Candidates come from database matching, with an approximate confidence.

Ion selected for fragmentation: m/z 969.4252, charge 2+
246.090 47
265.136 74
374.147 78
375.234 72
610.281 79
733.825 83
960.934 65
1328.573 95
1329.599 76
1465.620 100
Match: NMAGVHYFTDYYDSVR (high)
PTMs: none
Error: -2.9 ppm
Matched intensity: 52%
Cleavages seen: 4 of 15
Assignments:
246.090 47 b2
265.136 74 ?
374.147 78 b4
375.234 72 ?
610.281 79 b6
733.825 83 ?
960.934 65 ?
1328.573 95 y10
1329.599 76 ?
1465.620 100 y11

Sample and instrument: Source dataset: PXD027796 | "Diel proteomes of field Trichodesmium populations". The sample: organism: Trichodesmium; material: colonies of mixed morphology; setting: open ocean surface, subtropical Atlantic; extract: SDS protein extract, tryptic digest. Proteins were proteolysed with trypsin. Spectra were acquired on Q Exactive HF.